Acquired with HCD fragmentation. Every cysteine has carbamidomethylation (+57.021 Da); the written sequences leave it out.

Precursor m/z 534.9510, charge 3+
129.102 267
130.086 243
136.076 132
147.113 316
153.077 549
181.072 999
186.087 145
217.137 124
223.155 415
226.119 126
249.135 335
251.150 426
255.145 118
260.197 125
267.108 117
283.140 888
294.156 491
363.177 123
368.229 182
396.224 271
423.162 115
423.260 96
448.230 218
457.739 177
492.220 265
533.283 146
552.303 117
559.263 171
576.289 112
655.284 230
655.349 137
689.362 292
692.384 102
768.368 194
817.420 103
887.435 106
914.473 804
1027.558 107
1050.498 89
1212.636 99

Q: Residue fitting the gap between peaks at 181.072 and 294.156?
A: They sit 113.084 apart, and that matches leucine or isoleucine (L/I) (residue mass 113.084).

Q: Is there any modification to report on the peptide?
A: Yes, the peptide bears carbamylation on the N-terminus.

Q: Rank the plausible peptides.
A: [Carbamyl]-HLPGQLPQHEYLK
How sure: 99%
Competing matches: n/a

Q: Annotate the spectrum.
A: y1-H2O 129.102, y1-NH3 130.086, immonium Y 136.076, y1 147.113, a1 153.077, b1 181.072, internal GQ 186.087, internal PQ 226.119, y2 260.197, internal HE 267.108, internal PGQ 283.140, b2 294.156, internal PQH 363.177, internal LPGQ 396.224, y3 423.260, b4 448.230, internal PQHE 492.220, y4 552.303, b5-NH3 559.263, b5 576.289, internal PQHEY 655.284, y11(2+) 655.349, internal PQHEYL 768.368, y6 817.420, y8 1027.558, y10 1212.636

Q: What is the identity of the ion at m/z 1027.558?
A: At m/z 1027.558: y8, corresponding to the last 8 residues (LPQHEYLK), charge 1+.

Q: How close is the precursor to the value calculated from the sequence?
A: Calculation gives m/z 534.9511, hence an error of -0.2 ppm.

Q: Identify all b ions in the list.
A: b1, b2, b4 and b5.

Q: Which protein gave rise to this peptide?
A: Pre-mRNA-processing-splicing factor 8 (PRPF8, Q6P2Q9), residues 2158 to 2170.